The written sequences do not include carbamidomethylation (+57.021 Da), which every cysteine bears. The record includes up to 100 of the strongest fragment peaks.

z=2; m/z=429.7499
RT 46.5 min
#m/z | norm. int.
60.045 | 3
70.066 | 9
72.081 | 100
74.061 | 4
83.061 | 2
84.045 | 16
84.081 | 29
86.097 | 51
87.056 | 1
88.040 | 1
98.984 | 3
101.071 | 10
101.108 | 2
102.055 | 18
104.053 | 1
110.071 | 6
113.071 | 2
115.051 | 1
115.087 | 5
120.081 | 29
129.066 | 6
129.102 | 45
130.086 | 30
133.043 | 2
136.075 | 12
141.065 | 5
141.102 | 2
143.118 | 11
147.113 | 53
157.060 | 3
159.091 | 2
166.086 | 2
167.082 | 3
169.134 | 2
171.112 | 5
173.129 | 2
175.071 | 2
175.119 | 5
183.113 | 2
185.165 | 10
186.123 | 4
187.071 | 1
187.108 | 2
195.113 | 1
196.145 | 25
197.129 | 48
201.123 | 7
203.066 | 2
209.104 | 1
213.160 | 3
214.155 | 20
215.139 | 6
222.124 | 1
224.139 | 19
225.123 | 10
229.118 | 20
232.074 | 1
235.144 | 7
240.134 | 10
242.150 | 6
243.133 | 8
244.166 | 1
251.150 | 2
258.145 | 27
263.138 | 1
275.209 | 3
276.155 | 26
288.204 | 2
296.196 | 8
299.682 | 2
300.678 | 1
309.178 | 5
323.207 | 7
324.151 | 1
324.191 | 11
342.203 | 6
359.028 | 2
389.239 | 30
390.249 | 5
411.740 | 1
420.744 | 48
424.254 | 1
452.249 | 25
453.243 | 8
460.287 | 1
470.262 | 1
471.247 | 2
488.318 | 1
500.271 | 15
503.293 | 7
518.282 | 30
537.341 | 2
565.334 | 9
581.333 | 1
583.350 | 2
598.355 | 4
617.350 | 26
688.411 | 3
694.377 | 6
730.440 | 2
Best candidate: QLVEIEK
Confidence in the match: very strong, 99%
Modifications: none; Theoretical neutral mass: 857.4858 Da; Precursor error: -0.7 ppm; Bonds covered: 6 of 6; Stretches of unproven order: none
Peak identities:
147.113,y1
276.155,y2
389.239,y3
518.282,y4
617.350,y5
309.178,y5(2+)
730.440,y6
242.150,b2
470.262,b4
583.350,b5
129.102,y1-18
130.086,y1-17
258.145,y2-18
500.271,y4-18
224.139,b2-18
225.123,b2-17
323.207,b3-18
324.191,b3-17
452.249,b4-18
565.334,b5-18
694.377,b6-18
101.071,a1
214.155,a2
420.744,prec-18(2+)
185.165,int LV-28
201.123,int VE-28
213.160,int LV
215.139,int EI-28
229.118,int VE
243.133,int EI
342.203,int LVE
471.247,int VEIE
72.081,Imm-V
84.045,Imm-E-18
84.081,Imm-K-17
86.097,Imm-L/I
101.108,Imm-K
102.055,Imm-E

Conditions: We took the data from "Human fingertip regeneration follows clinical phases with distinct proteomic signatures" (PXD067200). Species of origin: Homo sapiens. Wound fluid proteins separated by gel; gel regions excised, reduced, alkylated, in-gel trypsin digested; retention time peptide standards spiked; nano-LC with trap column, 90 min gradient; Q Exactive HF data-dependent acquisition, label-free. Conditions of this sample: material: wound fluid; clinical group: fingertip amputation wound; treatment: silicone finger cap. Digest: trypsin. The experiment used Q Exactive HF as its mass spectrometer.